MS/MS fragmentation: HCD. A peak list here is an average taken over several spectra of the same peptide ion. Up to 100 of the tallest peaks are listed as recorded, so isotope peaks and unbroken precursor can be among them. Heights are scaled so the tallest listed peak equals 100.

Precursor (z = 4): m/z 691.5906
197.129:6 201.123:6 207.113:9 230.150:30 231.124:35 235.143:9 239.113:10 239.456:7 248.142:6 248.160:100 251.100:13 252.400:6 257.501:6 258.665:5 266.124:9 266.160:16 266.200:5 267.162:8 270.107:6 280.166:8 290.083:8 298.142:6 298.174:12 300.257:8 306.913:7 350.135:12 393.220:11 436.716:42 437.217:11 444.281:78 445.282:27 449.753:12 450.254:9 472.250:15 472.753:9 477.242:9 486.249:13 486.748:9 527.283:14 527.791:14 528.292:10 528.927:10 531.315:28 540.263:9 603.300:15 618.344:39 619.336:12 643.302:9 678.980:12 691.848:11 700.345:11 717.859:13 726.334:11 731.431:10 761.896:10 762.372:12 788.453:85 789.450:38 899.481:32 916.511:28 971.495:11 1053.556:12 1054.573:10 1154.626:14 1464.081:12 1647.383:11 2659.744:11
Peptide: ADYEKHK(ox)VYAC(cam)EVTHQGLSSPVTK 90%
Modifications: oxidation on K7 and carbamidomethylation on C11; Monoisotopic mass: 2762.3334 Da; Explained intensity: 61%
Labelled peaks:
* 248.160 = y2
* 788.453 = y8
* 444.281 = y4
* 618.344 = y6
* 789.450 = y8 iso1
* 899.481 = y9-17
* 230.150 = y2-18
* 916.511 = y9
* 531.315 = y5
* 445.282 = y4 iso1
* 266.160 = y5^2
* 527.791 = y10^2 iso1
* 1154.626 = y11
* 527.283 = y10^2
* 298.174 = PVT internal
* 350.135 = b3
* 449.753 = y9-18^2
* 1053.556 = y10
* 1054.573 = y10 iso1
* 731.431 = y7
* 528.292 = y10^2 iso2
* 239.113 = TH internal
* 450.254 = y9-18^2 iso1
* 266.124 = HQ internal
* 290.083 = C(cam)E internal
* 280.166 = PVT-18 internal
* 201.123 = VT internal
* 197.129 = PV internal